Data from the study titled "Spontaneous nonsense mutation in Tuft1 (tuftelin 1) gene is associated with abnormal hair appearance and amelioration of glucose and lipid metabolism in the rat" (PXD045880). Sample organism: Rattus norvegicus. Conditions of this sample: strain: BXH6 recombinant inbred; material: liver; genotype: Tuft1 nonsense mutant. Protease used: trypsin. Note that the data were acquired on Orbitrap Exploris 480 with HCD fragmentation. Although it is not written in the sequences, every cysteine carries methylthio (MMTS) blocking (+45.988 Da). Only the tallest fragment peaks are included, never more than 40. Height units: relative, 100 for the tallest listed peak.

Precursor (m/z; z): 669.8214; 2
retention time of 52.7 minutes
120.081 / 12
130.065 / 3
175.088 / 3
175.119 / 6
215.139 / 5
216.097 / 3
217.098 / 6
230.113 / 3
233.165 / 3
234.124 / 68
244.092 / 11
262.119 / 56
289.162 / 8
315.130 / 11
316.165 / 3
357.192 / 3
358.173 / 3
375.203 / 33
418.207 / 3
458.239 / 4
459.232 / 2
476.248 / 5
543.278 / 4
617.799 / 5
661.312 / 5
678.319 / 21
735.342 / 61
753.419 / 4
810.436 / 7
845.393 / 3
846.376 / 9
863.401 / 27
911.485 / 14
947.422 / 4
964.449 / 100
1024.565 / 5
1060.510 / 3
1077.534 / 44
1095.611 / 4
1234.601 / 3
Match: NFITQGPYENR, probable, 90%
PTMs: none
Molecular formula: C59H87N17O19
Theoretical neutral mass: 1337.6364 Da
Precursor error: -6.1 ppm
Share of listed intensity explained: 87%
Protein: V-type proton ATPase subunit B, brain isoform (Atp6v1b2, P62815)
Protein's organism: Rattus norvegicus
Neutral mass: 1337.628 Da
Fragment matches: y8 = 964.449 | a2 = 234.124 | y6 = 735.342 | b2 = 262.119 | y9 = 1077.534 | b3 = 375.203 | y7 = 863.401 | y5 = 678.319 | Imm-F = 120.081 | int(EN) = 244.092 | y7-NH3 = 846.376 | y2 = 289.162 | y1 = 175.119 | b4 = 476.248 | int(IT) = 215.139 | prec-NH3²⁺ = 661.312 | y8-NH3 = 947.422 | b4-H2O = 458.239 | int(EN-CO) = 216.097 | b3-H2O = 357.192 | y3 = 418.207 | b3-NH3 = 358.173 | y7-H2O = 845.393 | y9-NH3 = 1060.510 | int(TQ) = 230.113